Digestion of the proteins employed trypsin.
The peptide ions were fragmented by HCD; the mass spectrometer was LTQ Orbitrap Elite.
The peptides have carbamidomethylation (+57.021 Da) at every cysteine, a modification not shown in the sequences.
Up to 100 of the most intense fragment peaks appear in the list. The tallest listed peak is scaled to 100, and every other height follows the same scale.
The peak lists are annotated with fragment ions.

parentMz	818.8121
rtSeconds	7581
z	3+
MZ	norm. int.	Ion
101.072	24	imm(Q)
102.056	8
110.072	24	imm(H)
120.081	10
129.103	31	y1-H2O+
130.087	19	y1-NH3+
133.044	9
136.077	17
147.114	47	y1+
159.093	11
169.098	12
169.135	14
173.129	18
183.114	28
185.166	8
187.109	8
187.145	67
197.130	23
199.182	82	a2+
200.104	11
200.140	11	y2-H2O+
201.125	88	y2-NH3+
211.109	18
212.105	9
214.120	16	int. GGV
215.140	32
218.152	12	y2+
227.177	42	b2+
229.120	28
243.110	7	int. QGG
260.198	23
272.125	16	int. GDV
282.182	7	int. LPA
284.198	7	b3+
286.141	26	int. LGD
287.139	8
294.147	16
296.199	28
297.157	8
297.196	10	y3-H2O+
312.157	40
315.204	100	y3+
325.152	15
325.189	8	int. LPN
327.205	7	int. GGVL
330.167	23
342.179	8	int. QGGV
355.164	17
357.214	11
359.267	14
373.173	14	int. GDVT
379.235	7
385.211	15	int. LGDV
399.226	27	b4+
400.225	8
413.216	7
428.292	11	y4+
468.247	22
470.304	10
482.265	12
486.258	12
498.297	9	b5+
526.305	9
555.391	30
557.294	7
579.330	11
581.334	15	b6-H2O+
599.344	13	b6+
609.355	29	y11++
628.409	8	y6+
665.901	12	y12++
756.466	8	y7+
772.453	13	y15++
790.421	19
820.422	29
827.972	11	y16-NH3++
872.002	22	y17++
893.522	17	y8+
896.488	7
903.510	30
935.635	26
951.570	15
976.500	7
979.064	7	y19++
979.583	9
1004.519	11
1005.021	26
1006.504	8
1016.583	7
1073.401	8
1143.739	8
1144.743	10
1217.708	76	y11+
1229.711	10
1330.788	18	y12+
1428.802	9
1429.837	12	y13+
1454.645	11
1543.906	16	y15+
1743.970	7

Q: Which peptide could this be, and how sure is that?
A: LLGDVTIAQGGVLPNIHQSLLPAK
Est. probability: 0.99

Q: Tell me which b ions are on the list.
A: b2, b3, b4, b5 and b6.

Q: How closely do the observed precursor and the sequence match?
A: Computed m/z 818.8075, giving +5.6 ppm error.

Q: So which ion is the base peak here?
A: That peak, m/z 315.204, is y3+: the last 3 residues (PAK), charge 1+.